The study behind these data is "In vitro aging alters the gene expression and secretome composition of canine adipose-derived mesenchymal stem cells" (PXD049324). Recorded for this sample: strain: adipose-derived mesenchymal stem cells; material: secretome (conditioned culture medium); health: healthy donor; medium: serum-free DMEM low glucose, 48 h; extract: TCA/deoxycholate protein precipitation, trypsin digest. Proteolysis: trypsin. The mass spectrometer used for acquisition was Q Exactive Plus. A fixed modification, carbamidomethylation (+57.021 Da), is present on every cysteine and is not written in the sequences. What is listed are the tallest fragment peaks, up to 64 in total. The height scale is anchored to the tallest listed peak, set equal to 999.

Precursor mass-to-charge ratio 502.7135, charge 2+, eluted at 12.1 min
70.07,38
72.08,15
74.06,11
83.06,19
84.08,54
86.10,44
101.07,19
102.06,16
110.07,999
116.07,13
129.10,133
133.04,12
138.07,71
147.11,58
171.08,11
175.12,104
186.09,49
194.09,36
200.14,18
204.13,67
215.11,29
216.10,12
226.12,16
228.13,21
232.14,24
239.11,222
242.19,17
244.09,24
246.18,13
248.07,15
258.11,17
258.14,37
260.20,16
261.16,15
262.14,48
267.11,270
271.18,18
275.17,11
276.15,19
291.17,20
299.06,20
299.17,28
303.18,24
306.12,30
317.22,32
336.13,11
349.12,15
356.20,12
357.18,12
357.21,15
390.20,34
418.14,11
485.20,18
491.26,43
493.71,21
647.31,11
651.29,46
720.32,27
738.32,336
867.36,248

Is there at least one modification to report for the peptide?
The answer is no.

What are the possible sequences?
- HESCTSAGR (0.99)

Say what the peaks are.
immonium T at 74.06 | immonium E at 102.06 | immonium H at 110.07 | immonium C(cam) at 133.04 | y1 at 175.12 | y2-NH3 at 215.11 | SAG internal at 216.10 | y2 at 232.14 | a2 at 239.11 | SC internal at 248.07 | b2 at 267.11 | y3 at 303.18 | b3-H2O at 336.13 | SCT internal at 349.12 | y5 at 491.26 | p-H2O(2+) at 493.71 | y6 at 651.29 | y7-H2O at 720.32 | y7 at 738.32 | y8 at 867.36

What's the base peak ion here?
The peak at m/z 110.07 comes from immonium H, that is, the immonium ion of histidine.

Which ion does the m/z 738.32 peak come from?
Ion y7 is the peak at m/z 738.32: the last 7 residues (SCTSAGR), charge 1+.